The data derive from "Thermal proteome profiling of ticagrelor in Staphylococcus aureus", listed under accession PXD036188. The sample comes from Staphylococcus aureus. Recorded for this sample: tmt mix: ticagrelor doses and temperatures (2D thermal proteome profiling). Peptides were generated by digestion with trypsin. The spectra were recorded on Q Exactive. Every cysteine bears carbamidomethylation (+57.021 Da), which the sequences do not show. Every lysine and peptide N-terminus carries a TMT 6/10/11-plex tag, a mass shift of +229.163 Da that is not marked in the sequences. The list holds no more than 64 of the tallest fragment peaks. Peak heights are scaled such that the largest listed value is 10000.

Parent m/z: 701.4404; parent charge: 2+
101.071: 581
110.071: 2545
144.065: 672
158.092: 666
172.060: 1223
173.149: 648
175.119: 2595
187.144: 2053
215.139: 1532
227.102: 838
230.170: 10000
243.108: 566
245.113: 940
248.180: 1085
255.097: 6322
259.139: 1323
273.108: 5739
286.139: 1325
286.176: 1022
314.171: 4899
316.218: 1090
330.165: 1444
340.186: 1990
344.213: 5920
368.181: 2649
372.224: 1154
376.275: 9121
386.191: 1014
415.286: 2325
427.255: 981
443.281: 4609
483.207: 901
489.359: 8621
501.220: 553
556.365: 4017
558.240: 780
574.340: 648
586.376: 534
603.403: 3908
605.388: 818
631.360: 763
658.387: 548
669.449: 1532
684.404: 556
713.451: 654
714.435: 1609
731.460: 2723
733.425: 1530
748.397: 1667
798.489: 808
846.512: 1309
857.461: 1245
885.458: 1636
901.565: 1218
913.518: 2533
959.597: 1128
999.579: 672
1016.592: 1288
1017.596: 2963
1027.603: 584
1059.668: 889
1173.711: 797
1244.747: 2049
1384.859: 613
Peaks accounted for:
y1 +K: 376.275
y2 +L: 489.359
y4 +ED: 733.425
y5 +I: 846.512
y6 +L: 959.597
b1 +N: 344.213
b2 +V: 443.281
b3 +L: 556.365
b4 +I: 669.449
b5 +E: 798.489
b6 +D: 913.518
y3-H2O: 586.376
a1: 316.218
a2: 415.286
cleaved tag: 230.170
Potential peptides:
1. NVLIEDLK - almost certain
Modified residues: only the fixed ones
Theoretical neutral mass: 1400.8645 Da
Matched intensity: 42%
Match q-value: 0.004
Neutral mass: 1400.866 Da
Specificity: one end was not made by the enzyme